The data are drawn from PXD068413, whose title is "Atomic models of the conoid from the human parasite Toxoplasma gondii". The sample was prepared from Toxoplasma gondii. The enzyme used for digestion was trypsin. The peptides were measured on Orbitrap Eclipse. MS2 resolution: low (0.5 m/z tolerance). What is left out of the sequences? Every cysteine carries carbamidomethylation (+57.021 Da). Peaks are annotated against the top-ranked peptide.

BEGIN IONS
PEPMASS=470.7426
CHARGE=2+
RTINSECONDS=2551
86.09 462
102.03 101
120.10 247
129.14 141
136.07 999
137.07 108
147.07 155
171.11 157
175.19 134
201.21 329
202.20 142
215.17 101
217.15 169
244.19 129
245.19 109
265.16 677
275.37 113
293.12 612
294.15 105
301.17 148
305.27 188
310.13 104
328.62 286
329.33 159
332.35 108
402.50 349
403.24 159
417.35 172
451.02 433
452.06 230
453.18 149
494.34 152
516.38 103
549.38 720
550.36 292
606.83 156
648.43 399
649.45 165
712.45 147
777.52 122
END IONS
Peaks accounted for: 120.10: Imm-F | 129.14: y1-H2O | 147.07: y1 | 265.16: a2 | 275.37: y5^2 or b2-H2O | 293.12: b2 | 305.27: y3 | 549.38: y5 | 550.36: y5 iso1 | 648.43: y6 | 649.45: y6 iso1 | 777.52: y7
Best hit: YEVPFSAK - 0.99
Mass error: +0.5 ppm; Explained intensity: 39%; Bond coverage: 5 of 7; Source protein: Uncharacterized protein (TGME49_305900, A0A125YLM8); Protein's organism: Toxoplasma gondii; Observed mass: 939.471 Da; Order taken from the database: P4-F5, S6-A7